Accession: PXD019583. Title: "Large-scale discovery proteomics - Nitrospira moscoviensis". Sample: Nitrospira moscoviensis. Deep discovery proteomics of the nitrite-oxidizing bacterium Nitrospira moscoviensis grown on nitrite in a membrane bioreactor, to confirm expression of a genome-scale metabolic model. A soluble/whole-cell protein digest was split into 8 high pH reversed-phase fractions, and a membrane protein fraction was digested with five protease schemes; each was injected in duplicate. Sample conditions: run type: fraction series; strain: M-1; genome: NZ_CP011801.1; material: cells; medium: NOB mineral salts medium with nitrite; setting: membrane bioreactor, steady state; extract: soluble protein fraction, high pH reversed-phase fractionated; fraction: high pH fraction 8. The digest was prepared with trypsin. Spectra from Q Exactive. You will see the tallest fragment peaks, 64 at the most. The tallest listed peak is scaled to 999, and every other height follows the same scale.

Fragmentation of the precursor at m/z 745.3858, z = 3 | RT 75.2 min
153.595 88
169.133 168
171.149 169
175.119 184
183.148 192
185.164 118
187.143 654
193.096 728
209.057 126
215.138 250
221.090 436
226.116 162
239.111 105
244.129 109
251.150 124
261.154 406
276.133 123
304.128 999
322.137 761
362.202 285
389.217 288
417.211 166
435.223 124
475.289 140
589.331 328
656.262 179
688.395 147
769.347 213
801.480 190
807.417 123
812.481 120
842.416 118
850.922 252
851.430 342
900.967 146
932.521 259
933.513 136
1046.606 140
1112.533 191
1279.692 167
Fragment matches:
261.15: y2
362.20: y3
475.29: y4
589.33: y5
688.40: y6
801.48: y7
932.52: y8
807.42: y15^2
850.92: y16^2
221.09: b2
322.14: b3
435.22: b4
244.13: y2-NH3
842.42: y16-NH3^2
304.13: b3-H2O
417.21: b4-H2O
193.10: a2
187.14: int. TI-CO
215.14: int. TI
239.11: int. TH
251.15: int. HL
851.43: y16^2 isotope
Matches:
#1 GYTIVSGGTDTHLMLVNLTNK 99%
Modifications: none
Bond coverage: 12 of 20
Protein's organism: Nitrospira moscoviensis
Observed mass: 2233.136 Da